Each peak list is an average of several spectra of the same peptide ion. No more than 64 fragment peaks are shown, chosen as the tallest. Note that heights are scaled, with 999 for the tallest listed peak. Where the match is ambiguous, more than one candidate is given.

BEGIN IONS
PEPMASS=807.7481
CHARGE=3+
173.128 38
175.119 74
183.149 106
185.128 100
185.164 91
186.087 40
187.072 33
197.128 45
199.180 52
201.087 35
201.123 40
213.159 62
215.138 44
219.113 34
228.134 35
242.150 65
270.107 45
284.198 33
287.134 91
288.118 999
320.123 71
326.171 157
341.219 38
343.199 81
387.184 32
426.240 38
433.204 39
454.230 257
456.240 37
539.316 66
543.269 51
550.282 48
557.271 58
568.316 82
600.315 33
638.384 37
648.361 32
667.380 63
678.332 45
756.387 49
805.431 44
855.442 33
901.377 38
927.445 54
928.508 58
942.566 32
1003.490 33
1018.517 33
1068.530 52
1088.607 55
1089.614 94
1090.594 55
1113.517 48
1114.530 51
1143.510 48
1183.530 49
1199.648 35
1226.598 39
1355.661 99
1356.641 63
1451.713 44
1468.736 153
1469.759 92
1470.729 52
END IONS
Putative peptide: VINDKGENGWLEIPIDQLVPGD (0.90)
Modifications: none; Formula: C108H169N27O36; Monoisotopic mass: 2420.2224 Da; Bonds covered: 9 of 21; Source protein: Magnesium-transporting ATPase, P-type 1 (mgtA, P0ABB8); Residues: 162-183; Protein's organism: Escherichia coli
Matched peaks: 288.118 (y3); 454.230 (int PIDQ); 326.171 (int PID); 1468.736 (b13); 1355.661 (b12); 1469.759 (b13 M+1); 185.164 (a2); 213.159 (b2); 557.271 (b10 2+); 927.445 (b9); 1114.530 (b10 M+1); 756.387 (b7); 1113.517 (b10); 678.332 (b12 2+); 270.107 (y3-H2O); 1451.713 (b13-NH3); 1226.598 (b11); 341.219 (int QLV); 456.240 (int DQLV); 387.184 (y4)

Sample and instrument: Taxon: Escherichia coli. Fragmentation was done with HCD.